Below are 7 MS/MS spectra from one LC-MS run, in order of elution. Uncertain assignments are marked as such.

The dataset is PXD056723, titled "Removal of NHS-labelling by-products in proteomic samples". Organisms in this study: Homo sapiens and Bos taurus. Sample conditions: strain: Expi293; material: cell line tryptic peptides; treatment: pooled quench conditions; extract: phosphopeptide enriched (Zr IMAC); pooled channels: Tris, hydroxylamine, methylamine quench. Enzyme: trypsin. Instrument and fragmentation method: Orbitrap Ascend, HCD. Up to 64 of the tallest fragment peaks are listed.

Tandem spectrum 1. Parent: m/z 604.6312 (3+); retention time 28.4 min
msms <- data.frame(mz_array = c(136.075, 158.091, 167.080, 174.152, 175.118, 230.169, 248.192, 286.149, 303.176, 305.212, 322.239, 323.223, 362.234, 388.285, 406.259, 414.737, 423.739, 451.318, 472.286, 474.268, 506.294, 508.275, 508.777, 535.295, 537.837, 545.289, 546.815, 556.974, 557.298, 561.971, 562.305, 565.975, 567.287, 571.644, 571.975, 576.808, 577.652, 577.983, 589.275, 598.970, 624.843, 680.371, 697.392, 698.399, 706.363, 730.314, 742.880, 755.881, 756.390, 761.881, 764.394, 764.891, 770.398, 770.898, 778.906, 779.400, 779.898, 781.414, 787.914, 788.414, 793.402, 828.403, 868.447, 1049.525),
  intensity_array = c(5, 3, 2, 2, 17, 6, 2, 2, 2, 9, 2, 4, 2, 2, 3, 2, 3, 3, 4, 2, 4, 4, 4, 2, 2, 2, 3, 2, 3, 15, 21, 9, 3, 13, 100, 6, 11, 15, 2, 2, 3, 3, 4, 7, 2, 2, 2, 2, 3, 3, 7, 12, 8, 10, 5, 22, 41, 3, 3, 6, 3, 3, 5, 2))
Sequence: [TMTpro]-TSS[Phospho]QRSTLTYQR
Certainty: likely
Not ruled out: [TMTpro]-TS[Phospho]SQRSTLTYQR (unlikely)
Observed mass: 1810.872 Da
Ion assignments (first sequence): 136.075 immonium Y, 158.091 y1-NH3, 175.118 y1, 286.149 y2-NH3, 303.176 y2, 305.212 cleaved tag, 406.259 b1, 423.739 b5-H3PO4 2+, 562.305 b3-H3PO4, 567.287 y4, 571.975 precursor-H3PO4 3+, 576.808 y9 2+, 624.843 b9-H3PO4 2+, 680.371 y5, 764.394 y6-NH3, 770.398 b11-H3PO4 2+, 770.898 b11-H3PO4 2+ isotope, 781.414 y6, 868.447 y7

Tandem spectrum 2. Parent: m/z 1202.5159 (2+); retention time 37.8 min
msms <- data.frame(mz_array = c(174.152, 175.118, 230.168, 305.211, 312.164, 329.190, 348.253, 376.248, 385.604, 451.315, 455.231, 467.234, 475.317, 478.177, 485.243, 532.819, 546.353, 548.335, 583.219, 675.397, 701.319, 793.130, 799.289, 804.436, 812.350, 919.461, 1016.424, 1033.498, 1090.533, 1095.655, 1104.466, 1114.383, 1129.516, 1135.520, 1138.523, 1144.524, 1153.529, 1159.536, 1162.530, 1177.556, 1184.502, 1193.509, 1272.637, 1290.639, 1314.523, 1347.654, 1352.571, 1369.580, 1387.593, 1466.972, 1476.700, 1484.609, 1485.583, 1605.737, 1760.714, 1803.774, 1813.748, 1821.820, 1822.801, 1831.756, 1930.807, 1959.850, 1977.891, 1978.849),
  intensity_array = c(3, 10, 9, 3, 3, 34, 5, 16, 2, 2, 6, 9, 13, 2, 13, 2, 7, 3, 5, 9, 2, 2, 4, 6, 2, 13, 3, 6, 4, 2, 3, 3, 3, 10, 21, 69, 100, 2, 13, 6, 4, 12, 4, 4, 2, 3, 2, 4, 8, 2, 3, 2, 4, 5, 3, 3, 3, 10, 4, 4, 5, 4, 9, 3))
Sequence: [TMTpro]-AVAEEDNGSIGEETDSS[Phospho]PGR
Certainty: probable
Not ruled out: -
PTMs: a TMTpro tag on the N-terminus and phosphorylation on S17
Observed mass: 2403.017 Da
Ion assignments: 175.118 y1, 305.211 cleaved tag, 312.164 y3-NH3, 329.190 y3, 348.253 a1, 376.248 b1, 475.317 b2, 478.177 y4-H2O, 485.243 y5-H3PO4, 546.353 b3, 583.219 y5, 675.397 b4, 701.319 y7-H3PO4, 799.289 y7, 804.436 b5, 919.461 b6, 1016.424 y10-H3PO4, 1033.498 b7, 1090.533 b8, 1153.529 precursor-H3PO4 2+, 1159.536 b9-H2O, 1177.556 b9, 1193.509 precursor-H2O 2+, 1272.637 b10-H2O, 1290.639 b10, 1314.523 y12, 1347.654 b11, 1387.593 y14-H3PO4, 1476.700 b12, 1485.583 y14, 1605.737 b13, 1760.714 y17-H3PO4, 1821.820 b15, 1831.756 y18-H3PO4, 1930.807 y19-H3PO4

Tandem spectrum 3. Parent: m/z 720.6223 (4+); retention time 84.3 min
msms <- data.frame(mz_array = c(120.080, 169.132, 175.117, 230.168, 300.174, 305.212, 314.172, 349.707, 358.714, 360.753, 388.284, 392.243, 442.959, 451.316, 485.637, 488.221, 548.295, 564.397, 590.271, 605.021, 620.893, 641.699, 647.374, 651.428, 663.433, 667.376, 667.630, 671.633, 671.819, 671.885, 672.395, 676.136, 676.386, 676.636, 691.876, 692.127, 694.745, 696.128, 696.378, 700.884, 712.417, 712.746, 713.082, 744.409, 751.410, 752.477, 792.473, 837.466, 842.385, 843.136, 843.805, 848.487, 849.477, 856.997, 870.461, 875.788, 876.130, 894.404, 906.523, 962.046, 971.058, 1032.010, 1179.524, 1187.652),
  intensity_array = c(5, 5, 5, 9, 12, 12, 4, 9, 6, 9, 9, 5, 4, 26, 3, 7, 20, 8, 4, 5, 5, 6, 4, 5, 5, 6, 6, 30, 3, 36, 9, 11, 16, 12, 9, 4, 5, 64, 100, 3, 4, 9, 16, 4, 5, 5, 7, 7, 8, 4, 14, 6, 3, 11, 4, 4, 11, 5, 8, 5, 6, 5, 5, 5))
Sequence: [TMTpro]-SSS[Phospho]PVQVEEEPVRLAS[Phospho]LRK[TMTpro]
Certainty: likely
Not ruled out: [TMTpro]-SS[Phospho]SPVQVEEEPVRLAS[Phospho]LRK[TMTpro] (unlikely)
Observed mass: 2878.460 Da
Ion assignments (first sequence): 305.212 cleaved tag, 360.753 y3 2+, 392.243 b1, 451.316 y1, 548.295 b3-H3PO4, 663.433 y9-H3PO4 2+, 696.128 precursor-H3PO4 4+, 696.378 precursor-H3PO4 4+ isotope, 712.417 y9 2+, 744.409 b5-H3PO4, 792.473 y11-H3PO4 2+, 842.385 b5, 856.997 y12-H3PO4 2+, 870.461 y4-NH3, 906.523 y13-H3PO4 2+

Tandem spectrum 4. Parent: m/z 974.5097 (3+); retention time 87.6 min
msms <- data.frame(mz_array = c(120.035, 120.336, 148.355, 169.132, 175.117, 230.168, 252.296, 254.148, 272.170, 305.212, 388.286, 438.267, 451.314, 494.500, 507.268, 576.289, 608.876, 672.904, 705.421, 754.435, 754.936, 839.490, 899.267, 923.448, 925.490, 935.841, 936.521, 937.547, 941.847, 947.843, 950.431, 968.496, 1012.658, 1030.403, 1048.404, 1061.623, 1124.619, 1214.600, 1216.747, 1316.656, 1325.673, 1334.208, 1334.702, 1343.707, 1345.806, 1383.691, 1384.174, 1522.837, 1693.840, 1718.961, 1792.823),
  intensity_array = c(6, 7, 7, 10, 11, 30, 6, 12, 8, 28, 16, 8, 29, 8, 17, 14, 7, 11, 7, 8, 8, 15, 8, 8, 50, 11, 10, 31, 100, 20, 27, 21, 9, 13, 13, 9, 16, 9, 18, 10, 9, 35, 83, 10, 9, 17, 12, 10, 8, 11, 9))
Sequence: [TMTpro]-SDS[Phospho]ASSEPVGIYQGFEK[TMTpro]K[TMTpro]
Certainty: probable
Not ruled out: [TMTpro]-SDSAS[Phospho]SEPVGIYQGFEK[TMTpro]K[TMTpro] (unlikely)
PTMs: a TMTpro tag on the N-terminus, phosphorylation on S3, a TMTpro tag on K17 and a TMTpro tag on K18
Observed mass: 2920.507 Da
Ion assignments (first sequence): 254.148 int(PVG), 305.212 cleaved tag, 451.314 y1, 507.268 b2, 576.289 b3-H3PO4, 608.876 y5 2+, 672.904 y6 2+, 754.435 y7 2+, 754.936 y7 2+ isotope, 839.490 y9 2+, 937.547 y11 2+, 941.847 precursor-H3PO4 3+, 950.431 b7-H3PO4, 968.496 precursor-H2O 3+, 1012.658 y3, 1030.403 b7-H2O, 1048.404 b7, 1124.619 y15 2+, 1216.747 y5, 1316.656 b11-H3PO4

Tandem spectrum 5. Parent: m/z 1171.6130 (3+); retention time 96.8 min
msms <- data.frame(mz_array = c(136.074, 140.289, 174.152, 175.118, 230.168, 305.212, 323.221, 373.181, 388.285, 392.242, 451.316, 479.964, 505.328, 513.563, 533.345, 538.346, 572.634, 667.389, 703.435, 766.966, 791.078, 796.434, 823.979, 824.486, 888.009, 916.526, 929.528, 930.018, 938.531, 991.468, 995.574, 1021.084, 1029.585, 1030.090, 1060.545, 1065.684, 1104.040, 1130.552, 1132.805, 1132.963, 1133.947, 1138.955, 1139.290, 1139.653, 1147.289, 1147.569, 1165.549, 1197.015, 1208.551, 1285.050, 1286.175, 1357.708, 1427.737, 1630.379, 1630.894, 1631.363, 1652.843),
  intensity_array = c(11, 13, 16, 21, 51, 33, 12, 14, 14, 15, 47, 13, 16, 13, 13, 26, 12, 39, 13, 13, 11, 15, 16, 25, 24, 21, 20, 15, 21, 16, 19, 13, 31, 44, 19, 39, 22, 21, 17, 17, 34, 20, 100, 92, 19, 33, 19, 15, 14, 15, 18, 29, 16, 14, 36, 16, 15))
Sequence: [TMTpro]-SLK[TMTpro]QPLEQNQTIS[Phospho]PLSTYEESK[TMTpro]
Certainty: probable
Not ruled out: [TMTpro]-SLK[TMTpro]QPLEQNQT[Phospho]ISPLSTYEESK[TMTpro] (unlikely)
PTMs: a TMTpro tag on the N-terminus, a TMTpro tag on K3, phosphorylation on S13 and a TMTpro tag on K22
Observed mass: 3511.817 Da
Ion assignments (first sequence): 136.074 immonium Y, 305.212 cleaved tag, 392.242 b1, 451.316 y1, 505.328 b2, 533.345 b4 2+, 538.346 y2, 667.389 y3, 766.966 b8 2+, 796.434 y4, 823.979 b9 2+, 824.486 b9 2+ isotope, 888.009 b10 2+, 929.528 b11-H2O 2+, 930.018 b11-NH3 2+, 938.531 b11 2+, 1029.585 b13-H3PO4 2+, 1030.090 b13-H3PO4 2+ isotope, 1060.545 y6, 1065.684 b4, 1130.552 y7-NH3, 1138.955 precursor-H3PO4 3+, 1147.569 y7, 1357.708 y9

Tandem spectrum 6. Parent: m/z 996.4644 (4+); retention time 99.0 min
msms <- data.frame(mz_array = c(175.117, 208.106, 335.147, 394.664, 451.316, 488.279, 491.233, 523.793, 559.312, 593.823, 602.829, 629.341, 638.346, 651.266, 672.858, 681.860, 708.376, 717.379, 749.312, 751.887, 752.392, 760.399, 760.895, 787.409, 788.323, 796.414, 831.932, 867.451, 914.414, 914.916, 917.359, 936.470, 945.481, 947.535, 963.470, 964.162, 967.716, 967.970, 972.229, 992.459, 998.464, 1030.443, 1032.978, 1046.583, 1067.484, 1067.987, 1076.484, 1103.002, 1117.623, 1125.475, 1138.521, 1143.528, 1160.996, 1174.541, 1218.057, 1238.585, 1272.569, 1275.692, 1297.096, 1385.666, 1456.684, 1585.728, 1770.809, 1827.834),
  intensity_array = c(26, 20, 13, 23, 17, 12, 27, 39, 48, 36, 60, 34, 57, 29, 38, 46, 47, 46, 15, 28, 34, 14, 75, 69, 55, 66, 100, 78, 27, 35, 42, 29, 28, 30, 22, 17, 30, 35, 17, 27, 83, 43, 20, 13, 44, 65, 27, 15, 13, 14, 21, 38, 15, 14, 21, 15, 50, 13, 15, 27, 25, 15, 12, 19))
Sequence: [TMTpro]-RSTAPSAAASASASAAASS[Phospho]PAGGGAEALELLEHC[Carbamidomethyl]GVC[Carbamidomethyl]R
Certainty: confident
Not ruled out: -
PTMs: a TMTpro tag on the N-terminus, phosphorylation on S19, carbamidomethylation on C34 and carbamidomethylation on C37
Observed mass: 3981.828 Da
Ion assignments: 175.117 y1, 335.147 y2, 394.664 y6 2+, 488.279 b7 2+, 491.233 y4, 523.793 b8 2+, 559.312 b9 2+, 593.823 b10-H2O 2+, 602.829 b10 2+, 629.341 b11-H2O 2+, 638.346 b11 2+, 651.266 y5, 672.858 b12-H2O 2+, 681.860 b12 2+, 708.376 b13-H2O 2+, 717.379 b13 2+, 751.887 b14-H2O 2+, 752.392 b14-NH3 2+, 760.895 b14 2+, 787.409 b15-H2O 2+, 788.323 y6, 796.414 b15 2+, 831.932 b16 2+, 867.451 b17 2+, 914.414 y17 2+, 914.916 y17 2+ isotope, 917.359 y7, 945.481 b19-H3PO4 2+, 998.464 y19 2+, 1030.443 y8, 1032.978 y20-H3PO4 2+, 1046.583 b8, 1076.484 y21-H3PO4 2+, 1117.623 b9, 1125.475 y21 2+, 1143.528 y9, 1160.996 y22 2+, 1272.569 y10, 1275.692 b11, 1385.666 y11, 1456.684 y12, 1585.728 y13, 1770.809 y16, 1827.834 y17

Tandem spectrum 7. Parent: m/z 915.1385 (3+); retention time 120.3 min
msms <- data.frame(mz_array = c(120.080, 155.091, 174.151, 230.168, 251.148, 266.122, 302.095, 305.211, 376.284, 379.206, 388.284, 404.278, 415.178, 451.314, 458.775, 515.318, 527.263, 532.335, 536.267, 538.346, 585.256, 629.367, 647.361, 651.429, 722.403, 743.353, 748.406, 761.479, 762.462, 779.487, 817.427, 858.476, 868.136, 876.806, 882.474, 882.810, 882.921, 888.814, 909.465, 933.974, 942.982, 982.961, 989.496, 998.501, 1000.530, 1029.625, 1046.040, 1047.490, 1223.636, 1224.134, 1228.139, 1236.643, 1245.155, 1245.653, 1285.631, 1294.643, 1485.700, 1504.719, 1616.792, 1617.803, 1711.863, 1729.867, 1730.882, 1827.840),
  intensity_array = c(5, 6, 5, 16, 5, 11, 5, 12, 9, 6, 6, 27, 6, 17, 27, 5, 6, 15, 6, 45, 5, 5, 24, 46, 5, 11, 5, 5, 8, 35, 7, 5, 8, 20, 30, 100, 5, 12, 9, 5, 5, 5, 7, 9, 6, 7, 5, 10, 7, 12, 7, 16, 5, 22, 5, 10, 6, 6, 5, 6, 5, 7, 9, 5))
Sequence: [TMTpro]-VQDTS[Phospho]NTGLGEDIIHQLSK[TMTpro]
Certainty: likely
Not ruled out: [TMTpro]-VQDTSNT[Phospho]GLGEDIIHQLSK[TMTpro] (unlikely)
Observed mass: 2742.394 Da
Ion assignments (first sequence): 251.148 int(IH), 266.122 int(HQ), 302.095 int(GED), 305.211 cleaved tag, 376.284 a1, 379.206 int(IHQ), 404.278 b1, 415.178 int(LGED), 451.314 y1, 458.775 y5 2+, 515.318 y6 2+, 532.335 b2, 538.346 y2, 629.367 y8 2+, 647.361 b3, 651.429 y3, 722.403 y10 2+, 748.406 b4, 761.479 y4-H2O, 762.462 y4-NH3, 779.487 y4, 817.427 b5-H3PO4, 882.474 precursor-H3PO4 3+, 909.465 precursor-NH3 3+, 933.974 b15-H3PO4 2+, 982.961 b15 2+, 989.496 y15-H2O 2+, 998.501 y15 2+, 1029.625 y6, 1616.792 b13-H3PO4, 1617.803 b13-H3PO4 isotope, 1729.867 b14-H3PO4, 1730.882 b14-H3PO4 isotope, 1827.840 b14